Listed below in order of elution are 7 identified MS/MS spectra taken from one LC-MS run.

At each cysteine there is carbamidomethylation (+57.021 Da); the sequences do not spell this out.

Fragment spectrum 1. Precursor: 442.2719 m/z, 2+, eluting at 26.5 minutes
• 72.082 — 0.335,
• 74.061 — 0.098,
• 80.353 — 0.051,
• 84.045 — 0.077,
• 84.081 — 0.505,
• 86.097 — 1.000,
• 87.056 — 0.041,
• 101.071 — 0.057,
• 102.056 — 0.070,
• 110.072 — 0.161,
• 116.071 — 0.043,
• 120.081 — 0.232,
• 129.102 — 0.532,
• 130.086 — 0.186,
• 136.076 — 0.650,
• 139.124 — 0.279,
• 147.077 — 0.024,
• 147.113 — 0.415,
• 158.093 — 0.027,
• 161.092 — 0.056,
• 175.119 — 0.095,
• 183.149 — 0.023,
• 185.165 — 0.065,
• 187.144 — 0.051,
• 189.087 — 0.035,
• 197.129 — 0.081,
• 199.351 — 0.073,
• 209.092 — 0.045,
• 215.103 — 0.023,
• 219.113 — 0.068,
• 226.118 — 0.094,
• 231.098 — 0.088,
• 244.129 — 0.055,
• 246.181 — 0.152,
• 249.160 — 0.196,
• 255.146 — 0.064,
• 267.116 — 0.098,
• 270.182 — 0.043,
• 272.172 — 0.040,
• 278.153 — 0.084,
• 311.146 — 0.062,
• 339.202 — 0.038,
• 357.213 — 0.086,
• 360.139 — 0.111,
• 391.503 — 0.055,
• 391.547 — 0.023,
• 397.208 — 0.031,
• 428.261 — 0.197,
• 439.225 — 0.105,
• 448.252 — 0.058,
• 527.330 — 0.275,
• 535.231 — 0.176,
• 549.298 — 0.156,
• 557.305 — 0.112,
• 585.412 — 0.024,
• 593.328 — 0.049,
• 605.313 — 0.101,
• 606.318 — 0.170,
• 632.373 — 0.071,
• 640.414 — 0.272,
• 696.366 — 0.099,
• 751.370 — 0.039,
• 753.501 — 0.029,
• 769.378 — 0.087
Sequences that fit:
1) DKLVGVPR (confidence 0.99)
Elemental formula: C39H70N12O11
Calculated monoisotopic mass: 882.5287 Da
Matched intensity: 36%
Peak assignments: 175.12 -> y(1); 272.17 -> y(2); 428.26 -> y(4); 527.33 -> y(5); 640.41 -> y(6); 244.13 -> b(2); 357.21 -> b(3); 158.09 -> y(1)-NH3; 255.15 -> y(2)-NH3; 226.12 -> b(2)-H2O; 339.20 -> b(3)-H2O; 270.18 -> int(LVG); 72.08 -> imm(V); 84.08 -> imm(K-NH3); 86.10 -> imm(L/I)

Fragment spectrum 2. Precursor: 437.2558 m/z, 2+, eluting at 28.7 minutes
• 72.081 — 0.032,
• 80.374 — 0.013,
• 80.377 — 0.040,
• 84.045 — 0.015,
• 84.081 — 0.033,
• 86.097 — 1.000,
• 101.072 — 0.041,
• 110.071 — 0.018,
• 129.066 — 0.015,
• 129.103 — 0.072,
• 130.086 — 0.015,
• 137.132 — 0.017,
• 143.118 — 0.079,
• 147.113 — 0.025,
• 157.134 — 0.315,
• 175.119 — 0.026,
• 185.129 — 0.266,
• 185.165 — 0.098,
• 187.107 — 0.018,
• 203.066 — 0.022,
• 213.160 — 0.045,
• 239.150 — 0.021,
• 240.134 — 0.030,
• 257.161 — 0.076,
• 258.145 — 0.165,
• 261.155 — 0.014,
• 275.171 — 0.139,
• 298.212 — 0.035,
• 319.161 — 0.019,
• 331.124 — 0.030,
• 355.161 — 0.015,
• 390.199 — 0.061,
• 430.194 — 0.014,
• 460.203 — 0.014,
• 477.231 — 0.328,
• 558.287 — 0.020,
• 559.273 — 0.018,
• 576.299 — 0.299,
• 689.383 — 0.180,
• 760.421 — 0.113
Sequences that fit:
1) LAIVSDQK (confidence 0.99)
Elemental formula: C38H68N10O13
Calculated monoisotopic mass: 872.4967 Da
Matched intensity: 92%
Peak assignments: 147.11 -> y(1); 275.17 -> y(2); 390.20 -> y(3); 477.23 -> y(4); 576.30 -> y(5); 689.38 -> y(6); 760.42 -> y(7); 185.13 -> b(2); 298.21 -> b(3); 129.10 -> y(1)-H2O; 130.09 -> y(1)-NH3; 257.16 -> y(2)-H2O; 258.15 -> y(2)-NH3; 460.20 -> y(4)-NH3; 558.29 -> y(5)-H2O; 559.27 -> y(5)-NH3; 157.13 -> a(2); 185.17 -> int(IV-CO); 187.11 -> int(VS); 203.07 -> int(SD); 213.16 -> int(IV); 331.12 -> int(SDQ); 430.19 -> int(VSDQ); 72.08 -> imm(V); 84.05 -> imm(Q-NH3); 84.08 -> imm(K-NH3); 86.10 -> imm(L/I); 101.07 -> imm(Q)

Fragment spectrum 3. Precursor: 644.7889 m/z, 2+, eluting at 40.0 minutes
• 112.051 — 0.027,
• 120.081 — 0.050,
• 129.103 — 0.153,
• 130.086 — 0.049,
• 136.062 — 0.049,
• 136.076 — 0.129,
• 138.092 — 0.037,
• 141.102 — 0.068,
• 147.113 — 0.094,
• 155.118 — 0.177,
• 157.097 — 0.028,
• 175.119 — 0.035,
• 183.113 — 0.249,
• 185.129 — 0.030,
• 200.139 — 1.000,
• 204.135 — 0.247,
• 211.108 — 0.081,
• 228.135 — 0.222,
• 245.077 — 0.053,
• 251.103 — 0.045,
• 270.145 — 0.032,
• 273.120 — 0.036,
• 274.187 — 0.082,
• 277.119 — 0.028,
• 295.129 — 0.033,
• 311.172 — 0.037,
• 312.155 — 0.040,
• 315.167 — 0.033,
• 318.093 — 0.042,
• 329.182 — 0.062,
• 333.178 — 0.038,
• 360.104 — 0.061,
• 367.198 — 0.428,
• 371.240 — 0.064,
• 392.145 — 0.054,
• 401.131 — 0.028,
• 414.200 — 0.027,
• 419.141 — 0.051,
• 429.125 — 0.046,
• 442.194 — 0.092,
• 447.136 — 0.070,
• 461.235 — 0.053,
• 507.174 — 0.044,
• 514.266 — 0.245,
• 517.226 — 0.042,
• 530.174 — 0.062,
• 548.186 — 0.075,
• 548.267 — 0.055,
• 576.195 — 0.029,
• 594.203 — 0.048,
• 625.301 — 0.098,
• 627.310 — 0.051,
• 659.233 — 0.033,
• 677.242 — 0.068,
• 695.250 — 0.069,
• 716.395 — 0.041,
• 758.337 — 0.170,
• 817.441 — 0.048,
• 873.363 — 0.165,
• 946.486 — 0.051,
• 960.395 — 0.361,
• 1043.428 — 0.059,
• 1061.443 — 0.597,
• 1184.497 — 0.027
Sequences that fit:
1) NLTSDDEFYGK (confidence 0.99)
Elemental formula: C56H81N13O22
Calculated monoisotopic mass: 1287.5619 Da
Matched intensity: 70%
Peak assignments: 147.11 -> y(1); 204.14 -> y(2); 367.20 -> y(3); 514.27 -> y(4); 758.34 -> y(6); 873.36 -> y(7); 960.40 -> y(8); 1061.44 -> y(9); 228.14 -> b(2); 329.18 -> b(3); 129.10 -> y(1)-H2O; 130.09 -> y(1)-NH3; 625.30 -> y(5)-H2O; 1043.43 -> y(9)-H2O; 211.11 -> b(2)-NH3; 311.17 -> b(3)-H2O; 312.16 -> b(3)-NH3; 200.14 -> a(2); 245.08 -> int(DE); 277.12 -> int(EF); 318.09 -> int(SDD); 360.10 -> int(DDE); 392.15 -> int(DEF); 419.14 -> int(TSDD); 447.14 -> int(SDDE); 507.17 -> int(DDEF); 120.08 -> imm(F); 136.08 -> imm(Y)

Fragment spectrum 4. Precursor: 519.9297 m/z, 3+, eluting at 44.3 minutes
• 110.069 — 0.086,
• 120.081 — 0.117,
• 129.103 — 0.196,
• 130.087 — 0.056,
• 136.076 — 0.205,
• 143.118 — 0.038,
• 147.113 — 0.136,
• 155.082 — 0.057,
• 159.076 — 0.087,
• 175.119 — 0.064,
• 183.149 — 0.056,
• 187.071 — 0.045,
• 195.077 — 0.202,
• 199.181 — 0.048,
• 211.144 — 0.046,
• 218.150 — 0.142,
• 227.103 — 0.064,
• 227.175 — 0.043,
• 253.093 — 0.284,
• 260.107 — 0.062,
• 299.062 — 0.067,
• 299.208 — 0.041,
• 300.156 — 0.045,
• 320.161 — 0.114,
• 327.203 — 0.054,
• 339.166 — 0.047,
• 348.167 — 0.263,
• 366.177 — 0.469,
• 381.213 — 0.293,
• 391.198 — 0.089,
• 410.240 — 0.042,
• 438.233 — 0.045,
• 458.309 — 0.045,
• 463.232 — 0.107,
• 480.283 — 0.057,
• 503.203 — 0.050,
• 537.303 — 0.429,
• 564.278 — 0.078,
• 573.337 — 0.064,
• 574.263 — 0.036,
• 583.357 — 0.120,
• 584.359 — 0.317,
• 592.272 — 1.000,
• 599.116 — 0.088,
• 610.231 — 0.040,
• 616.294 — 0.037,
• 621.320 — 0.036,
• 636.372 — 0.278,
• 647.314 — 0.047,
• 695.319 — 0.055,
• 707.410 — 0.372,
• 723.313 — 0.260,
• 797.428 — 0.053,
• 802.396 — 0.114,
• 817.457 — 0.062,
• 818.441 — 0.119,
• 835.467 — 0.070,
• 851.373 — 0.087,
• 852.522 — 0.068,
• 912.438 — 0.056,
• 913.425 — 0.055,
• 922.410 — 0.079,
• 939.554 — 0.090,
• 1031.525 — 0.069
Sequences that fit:
1) HDLPEMQAVGVYAK (confidence 0.99)
Elemental formula: C69H108N18O21S
Calculated monoisotopic mass: 1556.7657 Da
Matched intensity: 69%
Peak assignments: 147.11 -> y(1); 218.15 -> y(2); 381.21 -> y(3); 480.28 -> y(4); 537.30 -> y(5); 636.37 -> y(6); 707.41 -> y(7); 835.47 -> y(8); 253.09 -> b(2); 366.18 -> b(3); 463.23 -> b(4); 592.27 -> b(5); 723.31 -> b(6); 851.37 -> b(7); 922.41 -> b(8); 129.10 -> y(1)-H2O; 130.09 -> y(1)-NH3; 818.44 -> y(8)-NH3; 348.17 -> b(3)-H2O; 574.26 -> b(5)-H2O; 564.28 -> a(5); 695.32 -> a(6); 183.15 -> int(LP-CO); 211.14 -> int(LP); 227.10 -> int(PE); 260.11 -> int(MQ); 320.16 -> int(GVY); 327.20 -> int(AVGV); 391.20 -> int(GVYA); 136.08 -> imm(Y)

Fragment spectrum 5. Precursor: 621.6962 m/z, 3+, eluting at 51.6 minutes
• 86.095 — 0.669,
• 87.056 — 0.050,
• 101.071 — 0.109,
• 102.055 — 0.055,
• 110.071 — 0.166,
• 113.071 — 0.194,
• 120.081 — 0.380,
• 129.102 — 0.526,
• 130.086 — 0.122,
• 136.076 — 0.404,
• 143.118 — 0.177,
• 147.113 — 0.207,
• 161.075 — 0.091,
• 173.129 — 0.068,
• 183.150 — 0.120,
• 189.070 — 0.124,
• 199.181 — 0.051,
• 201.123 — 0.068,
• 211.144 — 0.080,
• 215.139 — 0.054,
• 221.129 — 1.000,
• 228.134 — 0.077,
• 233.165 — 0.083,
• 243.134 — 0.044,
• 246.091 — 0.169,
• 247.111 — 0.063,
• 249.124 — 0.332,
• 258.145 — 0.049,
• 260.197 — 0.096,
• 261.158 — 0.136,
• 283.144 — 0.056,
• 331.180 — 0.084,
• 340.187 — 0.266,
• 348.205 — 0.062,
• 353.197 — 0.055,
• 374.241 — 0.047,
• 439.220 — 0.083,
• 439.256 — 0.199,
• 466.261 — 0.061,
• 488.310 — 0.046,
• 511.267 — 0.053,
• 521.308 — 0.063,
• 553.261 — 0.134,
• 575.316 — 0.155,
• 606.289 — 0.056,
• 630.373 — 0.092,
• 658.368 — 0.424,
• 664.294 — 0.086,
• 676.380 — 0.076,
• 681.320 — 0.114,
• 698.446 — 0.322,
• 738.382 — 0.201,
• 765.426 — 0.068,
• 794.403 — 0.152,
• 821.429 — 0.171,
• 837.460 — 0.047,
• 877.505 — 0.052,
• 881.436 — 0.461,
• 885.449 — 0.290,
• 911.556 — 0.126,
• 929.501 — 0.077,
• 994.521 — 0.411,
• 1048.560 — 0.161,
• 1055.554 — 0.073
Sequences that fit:
1) EAKPIHYINVPIEVLK (confidence 0.90)
Elemental formula: C88H143N21O23
Calculated monoisotopic mass: 1862.0666 Da
Matched intensity: 42%
Peak assignments: 147.11 -> y(1); 260.20 -> y(2); 488.31 -> y(4); 698.45 -> y(6); 911.56 -> y(8); 676.38 -> b(6); 129.10 -> y(1)-H2O; 130.09 -> y(1)-NH3; 521.31 -> b(5)-H2O; 261.16 -> b(5)-H2O++; 658.37 -> b(6)-H2O; 821.43 -> b(7)-H2O; 1048.56 -> b(9)-H2O; 102.06 -> a(1); 340.19 -> int(PIE); 348.21 -> int(PIH); 439.26 -> int(VPIE); 511.27 -> int(PIHY); 86.10 -> imm(L/I); 87.06 -> imm(N); 110.07 -> imm(H); 136.08 -> imm(Y)
Probable second peptide in the scan: TFLSLQNYEK (2+), giving 249.12 -> b(2); 439.22 -> y(3); 553.26 -> y(4); 681.32 -> y(5); 794.40 -> y(6); 881.44 -> y(7); 994.52 -> y(8)

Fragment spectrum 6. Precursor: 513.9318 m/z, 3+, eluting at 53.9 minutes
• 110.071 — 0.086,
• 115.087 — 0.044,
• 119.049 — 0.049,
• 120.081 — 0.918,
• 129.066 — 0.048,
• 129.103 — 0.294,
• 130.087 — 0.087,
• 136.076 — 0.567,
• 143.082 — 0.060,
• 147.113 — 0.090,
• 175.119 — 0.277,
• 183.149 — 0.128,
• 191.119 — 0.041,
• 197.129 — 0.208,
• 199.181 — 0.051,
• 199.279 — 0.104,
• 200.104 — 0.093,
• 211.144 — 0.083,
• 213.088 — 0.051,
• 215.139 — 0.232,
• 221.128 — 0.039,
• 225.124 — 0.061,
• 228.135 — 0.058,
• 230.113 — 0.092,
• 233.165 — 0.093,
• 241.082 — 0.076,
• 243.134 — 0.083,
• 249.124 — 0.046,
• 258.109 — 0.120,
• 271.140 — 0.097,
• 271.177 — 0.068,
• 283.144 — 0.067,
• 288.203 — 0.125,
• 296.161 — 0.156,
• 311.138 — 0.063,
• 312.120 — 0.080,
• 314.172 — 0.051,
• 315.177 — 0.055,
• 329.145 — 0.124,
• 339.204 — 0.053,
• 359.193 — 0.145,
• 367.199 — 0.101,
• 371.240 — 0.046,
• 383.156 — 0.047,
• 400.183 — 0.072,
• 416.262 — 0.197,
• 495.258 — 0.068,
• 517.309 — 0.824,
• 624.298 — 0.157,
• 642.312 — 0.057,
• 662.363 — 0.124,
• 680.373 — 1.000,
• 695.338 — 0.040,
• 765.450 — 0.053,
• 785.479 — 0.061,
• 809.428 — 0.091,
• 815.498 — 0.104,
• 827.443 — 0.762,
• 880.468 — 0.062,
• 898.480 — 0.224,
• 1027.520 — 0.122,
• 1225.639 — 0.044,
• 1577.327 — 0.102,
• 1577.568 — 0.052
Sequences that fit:
1) EIAAQEAFYTQLR (confidence 0.99)
Elemental formula: C69H106N18O22
Calculated monoisotopic mass: 1538.7729 Da
Matched intensity: 74%
Peak assignments: 175.12 -> y(1); 288.20 -> y(2); 416.26 -> y(3); 517.31 -> y(4); 680.37 -> y(5); 827.44 -> y(6); 898.48 -> y(7); 1027.52 -> y(8); 243.13 -> b(2); 314.17 -> b(3); 642.31 -> b(6); 271.18 -> y(2)-NH3; 662.36 -> y(5)-H2O; 809.43 -> y(6)-H2O; 880.47 -> y(7)-H2O; 225.12 -> b(2)-H2O; 296.16 -> b(3)-H2O; 367.20 -> b(4)-H2O; 495.26 -> b(5)-H2O; 624.30 -> b(6)-H2O; 695.34 -> b(7)-H2O; 215.14 -> a(2); 115.09 -> int(AA-CO); 143.08 -> int(AA); 200.10 -> int(AQ); 230.11 -> int(TQ); 258.11 -> int(QE); 271.14 -> int(AAQ); 283.14 -> int(FY-CO); 311.14 -> int(FY); 329.15 -> int(AQE); 400.18 -> int(AAQE); 120.08 -> imm(F); 136.08 -> imm(Y)

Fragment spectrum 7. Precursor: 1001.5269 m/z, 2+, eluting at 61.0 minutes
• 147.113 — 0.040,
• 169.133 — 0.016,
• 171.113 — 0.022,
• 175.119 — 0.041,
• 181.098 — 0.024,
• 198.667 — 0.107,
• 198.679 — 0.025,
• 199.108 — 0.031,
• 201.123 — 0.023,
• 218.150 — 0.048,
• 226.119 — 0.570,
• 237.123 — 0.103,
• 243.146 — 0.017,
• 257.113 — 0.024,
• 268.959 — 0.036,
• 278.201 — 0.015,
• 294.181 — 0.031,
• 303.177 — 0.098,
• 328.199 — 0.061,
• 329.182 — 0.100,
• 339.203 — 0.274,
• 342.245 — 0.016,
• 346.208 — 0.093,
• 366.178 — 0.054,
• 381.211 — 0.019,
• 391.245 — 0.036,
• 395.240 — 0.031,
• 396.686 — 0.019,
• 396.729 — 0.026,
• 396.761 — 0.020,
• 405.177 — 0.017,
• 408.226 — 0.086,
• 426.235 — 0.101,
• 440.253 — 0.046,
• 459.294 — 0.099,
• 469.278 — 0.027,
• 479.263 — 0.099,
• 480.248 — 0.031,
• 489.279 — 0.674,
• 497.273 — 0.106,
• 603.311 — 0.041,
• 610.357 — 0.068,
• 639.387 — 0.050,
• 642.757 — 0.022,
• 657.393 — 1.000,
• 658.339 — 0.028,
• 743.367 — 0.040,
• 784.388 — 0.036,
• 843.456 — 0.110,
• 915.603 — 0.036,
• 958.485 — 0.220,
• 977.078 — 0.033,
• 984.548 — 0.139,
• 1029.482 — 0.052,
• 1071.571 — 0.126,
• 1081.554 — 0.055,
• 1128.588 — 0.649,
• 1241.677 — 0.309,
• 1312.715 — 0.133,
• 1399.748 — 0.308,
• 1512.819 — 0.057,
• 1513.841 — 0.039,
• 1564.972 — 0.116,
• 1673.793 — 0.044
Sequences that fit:
1) TYPQLSAIGIDADPTIQAK (confidence 0.99)
Elemental formula: C89H144N22O30
Calculated monoisotopic mass: 2001.0419 Da
Matched intensity: 69%
Peak assignments: 147.11 -> y(1); 218.15 -> y(2); 346.21 -> y(3); 459.29 -> y(4); 657.39 -> y(6); 843.46 -> y(8); 958.49 -> y(9); 1071.57 -> y(10); 1128.59 -> y(11); 1241.68 -> y(12); 1312.72 -> y(13); 1399.75 -> y(14); 1512.82 -> y(15); 603.31 -> b(5); 201.12 -> y(2)-NH3; 328.20 -> y(3)-H2O; 329.18 -> y(3)-NH3; 639.39 -> y(6)-H2O; 743.37 -> b(7)-H2O; 237.12 -> a(2); 171.11 -> int(IG); 181.10 -> int(PT-H2O); 199.11 -> int(PT); 226.12 -> int(PQ); 339.20 -> int(PQL); 426.24 -> int(PQLS); 440.25 -> int(PTIQ); 497.27 -> int(PQLSA); 610.36 -> int(PQLSAI)

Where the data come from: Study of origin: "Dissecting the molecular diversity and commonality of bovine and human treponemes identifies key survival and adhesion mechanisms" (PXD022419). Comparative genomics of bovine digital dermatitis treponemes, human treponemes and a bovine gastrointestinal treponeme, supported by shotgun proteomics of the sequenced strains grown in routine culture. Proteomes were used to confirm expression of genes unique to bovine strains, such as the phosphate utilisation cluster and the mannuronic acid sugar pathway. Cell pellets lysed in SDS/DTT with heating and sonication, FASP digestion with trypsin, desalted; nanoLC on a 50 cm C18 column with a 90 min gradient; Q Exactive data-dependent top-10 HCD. Recorded for this sample: organism: Treponema phagedenis; material: cell pellet. Protein digestion was performed with trypsin. The instrument in this experiment was Q Exactive.